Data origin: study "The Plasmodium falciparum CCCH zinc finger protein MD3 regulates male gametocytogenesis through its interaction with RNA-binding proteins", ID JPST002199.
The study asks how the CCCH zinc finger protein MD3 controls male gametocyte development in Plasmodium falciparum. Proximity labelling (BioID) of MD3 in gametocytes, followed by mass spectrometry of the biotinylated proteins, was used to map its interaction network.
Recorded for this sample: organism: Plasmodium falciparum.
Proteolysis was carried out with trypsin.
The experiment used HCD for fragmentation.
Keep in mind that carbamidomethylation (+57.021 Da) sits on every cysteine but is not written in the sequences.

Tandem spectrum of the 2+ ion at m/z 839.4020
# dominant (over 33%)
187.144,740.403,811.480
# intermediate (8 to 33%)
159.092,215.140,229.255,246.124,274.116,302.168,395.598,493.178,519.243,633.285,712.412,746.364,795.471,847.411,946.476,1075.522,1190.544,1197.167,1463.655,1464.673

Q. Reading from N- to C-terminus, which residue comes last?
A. Residue: lysine (K).

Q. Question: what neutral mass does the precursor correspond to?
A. Mass (neutral) 1676.789 Da, computed as (m/z − 1.00728) × 2.

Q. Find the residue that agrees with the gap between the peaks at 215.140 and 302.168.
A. The separation is 87.028, consistent with serine (S) at residue mass 87.032.

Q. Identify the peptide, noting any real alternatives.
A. TISWDEVTINEQDK, firm

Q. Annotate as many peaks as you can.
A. imm. W = 159.092; a2 = 187.144; b2 = 215.140; internal SW-CO = 246.124; internal SW = 274.116; b3 = 302.168; y4 = 519.243; y5 = 633.285; y6 = 746.364; y7 = 847.411; y8 = 946.476; y9 = 1075.522; y10 = 1190.544; y12 = 1463.655

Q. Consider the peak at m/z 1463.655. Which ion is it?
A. The peak at m/z 1463.655 belongs to y12, i.e. the last 12 residues (SWDEVTINEQDK), charge 1+.